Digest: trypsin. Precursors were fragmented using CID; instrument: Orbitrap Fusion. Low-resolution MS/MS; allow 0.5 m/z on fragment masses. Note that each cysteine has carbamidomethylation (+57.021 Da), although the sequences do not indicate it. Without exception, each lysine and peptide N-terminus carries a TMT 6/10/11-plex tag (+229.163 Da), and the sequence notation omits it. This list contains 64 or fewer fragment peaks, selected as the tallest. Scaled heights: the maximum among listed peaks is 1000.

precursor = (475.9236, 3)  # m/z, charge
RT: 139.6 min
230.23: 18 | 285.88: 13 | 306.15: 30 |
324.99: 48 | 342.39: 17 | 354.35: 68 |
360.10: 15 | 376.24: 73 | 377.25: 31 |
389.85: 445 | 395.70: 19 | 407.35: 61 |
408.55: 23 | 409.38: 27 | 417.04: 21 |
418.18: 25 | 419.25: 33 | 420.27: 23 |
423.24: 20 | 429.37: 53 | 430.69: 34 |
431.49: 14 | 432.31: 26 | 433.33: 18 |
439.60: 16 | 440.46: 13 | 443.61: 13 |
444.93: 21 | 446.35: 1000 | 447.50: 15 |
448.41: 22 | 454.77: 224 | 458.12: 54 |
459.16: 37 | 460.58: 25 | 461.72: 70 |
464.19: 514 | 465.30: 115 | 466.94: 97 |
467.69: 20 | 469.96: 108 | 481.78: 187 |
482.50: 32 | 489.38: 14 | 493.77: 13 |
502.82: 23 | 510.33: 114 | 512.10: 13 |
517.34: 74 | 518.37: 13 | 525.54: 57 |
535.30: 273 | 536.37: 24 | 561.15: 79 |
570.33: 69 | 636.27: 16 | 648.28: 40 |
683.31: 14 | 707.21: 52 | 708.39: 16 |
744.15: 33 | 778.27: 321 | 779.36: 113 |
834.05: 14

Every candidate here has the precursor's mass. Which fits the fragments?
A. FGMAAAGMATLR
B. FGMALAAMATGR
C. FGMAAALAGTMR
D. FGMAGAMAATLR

The answer is FGMAAALAGTMR, option C. b and y ions with a match: 12 for A, 6 for B, 14 for C and 7 for D.

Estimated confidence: confident, 99%
Marked peaks: 306.15 y2; 389.85 b6^2; 446.35 b7^2; 464.19 y4; 465.30 y4 13C; 469.96 precursor-18^3; 481.78 b8^2; 510.33 b9^2; 535.30 y5; 536.37 y5 13C; 648.28 y6; 707.21 b5; 708.39 b5 13C; 778.27 b6; 779.36 b6 13C